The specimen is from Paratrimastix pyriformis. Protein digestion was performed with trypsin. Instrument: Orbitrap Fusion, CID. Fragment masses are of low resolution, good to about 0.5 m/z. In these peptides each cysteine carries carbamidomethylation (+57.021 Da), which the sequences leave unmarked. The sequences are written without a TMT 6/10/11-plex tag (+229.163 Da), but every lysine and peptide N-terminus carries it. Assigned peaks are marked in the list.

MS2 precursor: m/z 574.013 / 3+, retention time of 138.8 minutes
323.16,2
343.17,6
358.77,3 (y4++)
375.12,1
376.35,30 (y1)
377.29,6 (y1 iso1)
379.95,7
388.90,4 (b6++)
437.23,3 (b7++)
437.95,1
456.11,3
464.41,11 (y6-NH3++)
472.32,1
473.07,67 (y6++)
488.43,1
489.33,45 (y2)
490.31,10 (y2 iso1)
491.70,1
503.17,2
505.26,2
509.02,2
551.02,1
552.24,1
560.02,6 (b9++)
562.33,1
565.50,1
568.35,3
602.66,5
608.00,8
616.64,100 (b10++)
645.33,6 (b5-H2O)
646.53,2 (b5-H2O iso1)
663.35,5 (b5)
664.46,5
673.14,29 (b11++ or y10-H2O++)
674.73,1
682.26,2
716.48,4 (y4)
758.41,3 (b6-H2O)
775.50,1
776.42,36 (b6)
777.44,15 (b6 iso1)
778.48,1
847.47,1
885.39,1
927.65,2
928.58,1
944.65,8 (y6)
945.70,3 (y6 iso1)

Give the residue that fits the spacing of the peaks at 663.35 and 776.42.
They sit 113.07 apart, and that matches leucine or isoleucine (L/I) (residue mass 113.08).

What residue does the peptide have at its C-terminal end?
Lysine, K.

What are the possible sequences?
* GAFASIPMNLLK - 99%

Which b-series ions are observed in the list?
b5, b6, b7, b9 and b10.